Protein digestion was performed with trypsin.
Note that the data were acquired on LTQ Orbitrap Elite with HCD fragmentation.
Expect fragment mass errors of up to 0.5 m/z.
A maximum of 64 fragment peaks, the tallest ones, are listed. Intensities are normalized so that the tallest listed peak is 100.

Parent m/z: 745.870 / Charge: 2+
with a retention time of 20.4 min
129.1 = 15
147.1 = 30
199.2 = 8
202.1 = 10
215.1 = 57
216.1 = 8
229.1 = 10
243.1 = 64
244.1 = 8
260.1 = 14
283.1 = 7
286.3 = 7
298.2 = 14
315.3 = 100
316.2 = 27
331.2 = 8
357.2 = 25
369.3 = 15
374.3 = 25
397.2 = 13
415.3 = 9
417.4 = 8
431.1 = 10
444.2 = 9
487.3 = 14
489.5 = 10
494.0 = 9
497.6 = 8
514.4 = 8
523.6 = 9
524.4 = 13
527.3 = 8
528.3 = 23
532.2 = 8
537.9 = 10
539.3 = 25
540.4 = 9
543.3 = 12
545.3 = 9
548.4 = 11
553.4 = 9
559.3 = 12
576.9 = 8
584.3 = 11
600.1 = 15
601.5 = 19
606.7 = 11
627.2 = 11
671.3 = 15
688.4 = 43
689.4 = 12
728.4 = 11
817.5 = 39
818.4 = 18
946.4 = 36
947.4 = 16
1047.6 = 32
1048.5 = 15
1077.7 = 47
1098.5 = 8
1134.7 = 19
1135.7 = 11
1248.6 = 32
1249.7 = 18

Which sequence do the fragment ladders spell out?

Neutral precursor mass: 1489.725 Da, from m/z 745.870 at charge 2+.

In the y series, reading runs from the C-terminus and begins at water plus a proton (19.018):
y1 147.1: +128.1 = K/Q
y2 260.1: +113.0 = L/I
y3 374.3: +114.2 = N
y4 487.3: +113.0 = L/I
y5 601.5: +114.2 = N
y6 688.4: +86.9 = S
y7 817.5: +129.1 = E
y8 946.4: +128.9 = E
y9 1047.6: +101.2 = T
y10 1134.7: +87.1 = S
y11 1248.6: +113.9 = N
Step from the final y ion to the whole peptide (MH+): 242.1 = a gap, perhaps E + L/I, or K/Q + N

Reading the b ions from the N-terminus, with a proton (1.007) as the start:
b2 243.1: +242.1 = a gap, perhaps E + L/I, or K/Q + N
b3 357.2: +114.1 = N
b4 444.2: +87.0 = S
b5 545.3: +101.1 = T

These steps get as far as [gap 242.1]NSTEESNLNL(K/Q), leaving the gaps open. L = Leu or Ile.

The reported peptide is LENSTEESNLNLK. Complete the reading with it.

242.1 = LE (calculated 242.127)
Calculated mass 1489.726 Da; observed 1489.725 Da.

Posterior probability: 99%
Peak annotations:
- y_1-H2O, 129.1
- y_1, 147.1
- a_2, 215.1
- b_2, 243.1
- y_2, 260.1
- b_3, 357.2
- y_3, 374.3
- b_4, 444.2
- y_4, 487.3
- y_9^2+, 524.4
- b_5-H2O, 527.3
- b_5-NH3, 528.3
- b_5, 545.3
- y_5-NH3, 584.3
- y_5, 601.5
- y_6-NH3, 671.3
- y_6, 688.4
- y_6 iso1, 689.4
- y_7, 817.5
- y_7 iso1, 818.4
- y_8, 946.4
- y_8 iso1, 947.4
- y_9, 1047.6
- y_9 iso1, 1048.5
- y_10, 1134.7
- y_10 iso1, 1135.7
- y_11, 1248.6
- y_11 iso1, 1249.7